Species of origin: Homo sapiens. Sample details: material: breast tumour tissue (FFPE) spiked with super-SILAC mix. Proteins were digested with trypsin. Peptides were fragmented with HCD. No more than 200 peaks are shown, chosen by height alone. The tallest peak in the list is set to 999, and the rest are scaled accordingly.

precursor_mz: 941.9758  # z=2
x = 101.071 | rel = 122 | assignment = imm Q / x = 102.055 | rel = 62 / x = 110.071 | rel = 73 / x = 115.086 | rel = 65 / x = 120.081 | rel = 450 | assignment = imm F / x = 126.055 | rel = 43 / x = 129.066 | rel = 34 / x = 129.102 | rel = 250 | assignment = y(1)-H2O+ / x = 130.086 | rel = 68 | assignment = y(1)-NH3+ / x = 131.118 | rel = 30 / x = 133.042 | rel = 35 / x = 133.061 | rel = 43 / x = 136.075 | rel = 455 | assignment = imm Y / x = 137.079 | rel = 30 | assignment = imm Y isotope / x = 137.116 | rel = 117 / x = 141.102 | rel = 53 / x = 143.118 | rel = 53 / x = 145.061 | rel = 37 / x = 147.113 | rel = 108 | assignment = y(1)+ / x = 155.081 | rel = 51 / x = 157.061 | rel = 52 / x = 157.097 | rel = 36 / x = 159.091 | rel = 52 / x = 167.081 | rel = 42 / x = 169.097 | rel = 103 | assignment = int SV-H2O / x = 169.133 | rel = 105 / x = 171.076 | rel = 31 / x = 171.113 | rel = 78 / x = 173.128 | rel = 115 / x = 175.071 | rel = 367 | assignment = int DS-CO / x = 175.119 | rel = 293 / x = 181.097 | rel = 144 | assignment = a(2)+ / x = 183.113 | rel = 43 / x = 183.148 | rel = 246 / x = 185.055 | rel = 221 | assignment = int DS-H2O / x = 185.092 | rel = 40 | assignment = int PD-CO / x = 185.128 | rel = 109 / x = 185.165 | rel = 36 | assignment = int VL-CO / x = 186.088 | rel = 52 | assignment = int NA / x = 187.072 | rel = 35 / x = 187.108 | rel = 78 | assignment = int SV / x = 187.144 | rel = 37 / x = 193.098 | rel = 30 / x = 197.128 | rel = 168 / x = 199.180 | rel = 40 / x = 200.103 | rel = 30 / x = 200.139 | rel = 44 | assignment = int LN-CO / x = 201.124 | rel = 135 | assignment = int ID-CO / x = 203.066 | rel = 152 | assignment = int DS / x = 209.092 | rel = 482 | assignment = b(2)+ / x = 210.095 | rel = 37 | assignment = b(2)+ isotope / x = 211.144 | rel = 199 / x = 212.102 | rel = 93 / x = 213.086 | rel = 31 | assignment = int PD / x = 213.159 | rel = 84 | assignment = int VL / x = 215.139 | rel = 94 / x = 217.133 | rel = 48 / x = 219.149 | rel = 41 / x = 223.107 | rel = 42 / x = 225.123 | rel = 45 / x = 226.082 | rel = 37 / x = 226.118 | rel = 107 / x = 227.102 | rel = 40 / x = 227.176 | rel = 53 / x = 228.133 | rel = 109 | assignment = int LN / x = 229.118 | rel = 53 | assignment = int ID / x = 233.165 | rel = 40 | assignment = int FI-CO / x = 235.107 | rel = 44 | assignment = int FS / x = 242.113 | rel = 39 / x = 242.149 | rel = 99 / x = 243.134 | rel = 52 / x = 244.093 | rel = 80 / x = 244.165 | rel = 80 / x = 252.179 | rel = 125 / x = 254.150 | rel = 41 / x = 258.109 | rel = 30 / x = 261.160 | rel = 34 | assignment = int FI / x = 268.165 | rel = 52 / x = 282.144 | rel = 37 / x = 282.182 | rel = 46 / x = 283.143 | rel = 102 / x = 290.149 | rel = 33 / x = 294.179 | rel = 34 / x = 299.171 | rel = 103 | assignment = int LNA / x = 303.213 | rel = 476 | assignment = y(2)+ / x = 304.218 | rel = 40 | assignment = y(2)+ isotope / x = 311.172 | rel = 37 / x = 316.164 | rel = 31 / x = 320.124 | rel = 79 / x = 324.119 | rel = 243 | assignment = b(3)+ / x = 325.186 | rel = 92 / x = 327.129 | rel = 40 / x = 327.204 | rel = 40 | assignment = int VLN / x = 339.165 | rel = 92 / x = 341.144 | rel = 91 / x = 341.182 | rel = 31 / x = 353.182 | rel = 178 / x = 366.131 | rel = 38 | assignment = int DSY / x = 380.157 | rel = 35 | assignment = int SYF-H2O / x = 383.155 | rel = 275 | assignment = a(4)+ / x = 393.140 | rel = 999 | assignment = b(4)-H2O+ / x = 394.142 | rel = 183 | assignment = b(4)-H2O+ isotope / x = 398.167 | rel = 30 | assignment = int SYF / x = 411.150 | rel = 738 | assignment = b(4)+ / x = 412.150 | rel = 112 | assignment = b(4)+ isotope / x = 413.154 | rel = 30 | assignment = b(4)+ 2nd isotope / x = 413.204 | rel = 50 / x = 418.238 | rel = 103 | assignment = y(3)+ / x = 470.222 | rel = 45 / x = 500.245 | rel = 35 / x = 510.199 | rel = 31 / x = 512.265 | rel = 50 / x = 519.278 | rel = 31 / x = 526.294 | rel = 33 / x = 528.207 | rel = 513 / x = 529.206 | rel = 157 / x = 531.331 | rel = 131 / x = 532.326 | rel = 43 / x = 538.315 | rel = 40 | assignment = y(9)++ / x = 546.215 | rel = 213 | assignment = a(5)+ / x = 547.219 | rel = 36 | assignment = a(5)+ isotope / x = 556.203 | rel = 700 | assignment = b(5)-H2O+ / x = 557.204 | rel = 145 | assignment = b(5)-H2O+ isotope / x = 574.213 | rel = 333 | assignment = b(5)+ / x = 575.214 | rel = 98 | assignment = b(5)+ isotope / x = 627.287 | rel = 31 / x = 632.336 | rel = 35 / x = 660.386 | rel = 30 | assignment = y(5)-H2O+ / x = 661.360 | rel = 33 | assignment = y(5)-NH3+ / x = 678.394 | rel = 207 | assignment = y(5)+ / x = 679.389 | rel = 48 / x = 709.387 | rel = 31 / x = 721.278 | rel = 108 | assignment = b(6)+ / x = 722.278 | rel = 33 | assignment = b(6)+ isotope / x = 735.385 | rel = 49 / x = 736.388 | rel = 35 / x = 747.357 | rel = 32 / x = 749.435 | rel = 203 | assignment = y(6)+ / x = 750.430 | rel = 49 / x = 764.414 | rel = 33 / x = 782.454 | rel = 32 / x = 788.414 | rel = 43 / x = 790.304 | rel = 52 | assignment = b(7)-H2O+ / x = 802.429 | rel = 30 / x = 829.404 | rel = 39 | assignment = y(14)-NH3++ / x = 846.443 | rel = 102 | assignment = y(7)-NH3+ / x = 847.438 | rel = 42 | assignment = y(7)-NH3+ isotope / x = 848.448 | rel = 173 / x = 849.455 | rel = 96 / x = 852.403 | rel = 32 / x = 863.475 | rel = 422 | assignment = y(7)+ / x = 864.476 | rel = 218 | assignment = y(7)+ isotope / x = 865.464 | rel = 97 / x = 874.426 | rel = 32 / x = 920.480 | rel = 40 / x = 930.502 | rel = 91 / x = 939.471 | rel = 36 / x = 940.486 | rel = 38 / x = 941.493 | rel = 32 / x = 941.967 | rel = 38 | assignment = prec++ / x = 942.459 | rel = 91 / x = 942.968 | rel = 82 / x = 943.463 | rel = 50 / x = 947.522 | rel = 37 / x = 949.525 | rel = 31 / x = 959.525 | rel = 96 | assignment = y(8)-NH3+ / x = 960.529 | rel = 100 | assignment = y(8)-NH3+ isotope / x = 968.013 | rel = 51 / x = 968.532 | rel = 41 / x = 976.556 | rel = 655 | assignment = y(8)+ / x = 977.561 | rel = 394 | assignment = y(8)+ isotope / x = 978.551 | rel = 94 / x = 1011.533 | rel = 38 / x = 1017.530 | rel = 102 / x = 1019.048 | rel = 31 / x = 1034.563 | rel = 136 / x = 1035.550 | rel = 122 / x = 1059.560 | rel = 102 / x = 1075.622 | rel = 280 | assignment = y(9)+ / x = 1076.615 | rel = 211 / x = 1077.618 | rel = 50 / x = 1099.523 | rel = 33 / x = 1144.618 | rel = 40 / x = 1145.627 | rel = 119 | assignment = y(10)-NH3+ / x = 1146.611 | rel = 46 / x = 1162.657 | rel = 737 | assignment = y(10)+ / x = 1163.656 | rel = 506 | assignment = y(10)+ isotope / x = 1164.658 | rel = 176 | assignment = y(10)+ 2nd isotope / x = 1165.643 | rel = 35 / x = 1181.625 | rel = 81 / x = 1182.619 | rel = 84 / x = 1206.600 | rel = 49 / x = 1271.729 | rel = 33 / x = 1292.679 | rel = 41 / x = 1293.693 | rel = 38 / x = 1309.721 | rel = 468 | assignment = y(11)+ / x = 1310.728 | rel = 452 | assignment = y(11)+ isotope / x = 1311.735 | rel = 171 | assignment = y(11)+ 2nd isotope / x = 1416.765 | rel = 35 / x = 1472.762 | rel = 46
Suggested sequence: (pyro)-QPDSYFSVLNAFIDRK, probability 99%
Modified residues: cyclisation to pyroglutamate on the N-terminus; Calculated monoisotopic mass: 1881.9261 Da; Bonds covered: 13 of 15; From protein: Cysteine protease ATG4B (ATG4B, Q9Y4P1); Location: 104-119; Protein's organism: Homo sapiens; Observed mass: 1881.937 Da; Residues the ladder does not order: Q1-P2, F12-I13